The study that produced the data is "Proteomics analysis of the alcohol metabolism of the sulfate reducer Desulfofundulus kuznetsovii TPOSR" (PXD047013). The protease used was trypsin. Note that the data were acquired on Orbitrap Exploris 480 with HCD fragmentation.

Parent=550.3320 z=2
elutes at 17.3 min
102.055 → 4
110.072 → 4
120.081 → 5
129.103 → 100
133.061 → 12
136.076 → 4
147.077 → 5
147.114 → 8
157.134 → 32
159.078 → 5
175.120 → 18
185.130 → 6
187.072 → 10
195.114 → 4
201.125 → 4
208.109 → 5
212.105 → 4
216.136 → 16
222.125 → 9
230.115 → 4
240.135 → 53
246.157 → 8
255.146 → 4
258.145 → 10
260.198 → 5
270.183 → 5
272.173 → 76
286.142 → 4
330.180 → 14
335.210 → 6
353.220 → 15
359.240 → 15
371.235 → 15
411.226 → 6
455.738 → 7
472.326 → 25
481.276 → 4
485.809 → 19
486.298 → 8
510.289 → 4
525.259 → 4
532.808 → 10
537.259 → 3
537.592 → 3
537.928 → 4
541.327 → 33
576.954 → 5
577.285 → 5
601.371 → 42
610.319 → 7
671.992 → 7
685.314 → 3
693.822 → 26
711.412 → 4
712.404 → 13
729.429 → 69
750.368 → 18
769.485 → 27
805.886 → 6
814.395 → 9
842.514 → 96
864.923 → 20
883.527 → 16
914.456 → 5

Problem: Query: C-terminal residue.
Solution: R (arginine).

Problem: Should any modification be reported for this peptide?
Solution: Modifications to report: none.

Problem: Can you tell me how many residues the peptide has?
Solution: It has 9 residues.

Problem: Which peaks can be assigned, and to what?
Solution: y1+ at 175.120 | y2+ at 246.157 | y3+ at 359.240 | y4+ at 472.326 | y5+ at 601.371 | y6+ at 729.429 | y7+ at 842.514 | y8++ at 485.809 | b2+ at 258.145 | y6-H2O+ at 711.412 | y6-NH3+ at 712.404 | b2-H2O+ at 240.135 | b3-H2O+ at 353.220 | b4-H2O+ at 481.276 | b5-H2O+ at 610.319 | a1+ at 102.055 | parent-H2O++ at 541.327 | int IA-CO at 157.134 | int IA at 185.130

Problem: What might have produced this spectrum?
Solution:
  EKLQEIIAR (confidence 0.99)

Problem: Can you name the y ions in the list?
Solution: y1, y2, y3, y4, y5, y6, y7 and y8.